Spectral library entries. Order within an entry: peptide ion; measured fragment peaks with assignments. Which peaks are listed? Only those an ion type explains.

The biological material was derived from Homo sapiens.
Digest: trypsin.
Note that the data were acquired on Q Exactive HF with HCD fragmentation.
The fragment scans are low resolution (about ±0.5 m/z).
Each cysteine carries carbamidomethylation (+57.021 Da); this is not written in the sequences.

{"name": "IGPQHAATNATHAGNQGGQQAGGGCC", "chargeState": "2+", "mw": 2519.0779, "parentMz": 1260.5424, "mz": [179.1, 339.1, 396.2, 510.2, 533.3, 581.3, 604.3, 605.4, 675.4, 691.2, 729.8, 776.4, 890.6, 961.5, 1062.6, 1199.7, 1200.7], "ab": [29.8, 46.2, 21.9, 36.4, 60.7, 57.3, 100.0, 25.3, 28.5, 42.9, 24.0, 23.5, 23.1, 38.3, 28.4, 36.1, 25.2], "ion": ["y1", "y2", "y3 or b4", "y5", "b5", "y6", "b6", "b6+i", "b7", "y7-H2O", "y15^2", "b8", "b9", "b10", "b11", "b12", "b12+i"]}
Confidence in the match: 99%

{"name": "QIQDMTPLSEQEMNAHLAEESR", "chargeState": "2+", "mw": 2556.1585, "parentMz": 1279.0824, "mz": [175.1, 214.2, 224.1, 242.2, 262.1, 352.2, 353.2, 391.3, 467.3, 468.2, 485.3, 520.3, 591.3, 598.3, 700.2, 704.3, 841.5, 842.6, 912.3, 921.2, 927.4, 1026.5, 1125.6, 1157.6, 1286.6, 1287.6, 1414.6, 1415.6], "ab": [23.8, 54.3, 31.4, 44.5, 67.0, 24.3, 59.6, 31.3, 63.6, 100.0, 31.9, 25.9, 79.3, 21.4, 29.9, 42.1, 66.2, 24.2, 50.8, 28.7, 19.8, 30.0, 17.6, 51.0, 42.4, 22.5, 30.0, 19.4], "ion": ["y1", "a2", "b2-H2O", "b2", "y2", "b3-H2O", "b3-NH3", "y3", "b4-H2O", "b4-NH3", "b4", "y4", "y5", "b5-H2O", "b6-NH3", "y6", "y7", "y7+i", "y8", "y16^2", "b8", "y9", "b10-H2O", "y10", "y11", "y11+i", "y12", "y12+i"]}
Confidence in the match: 99%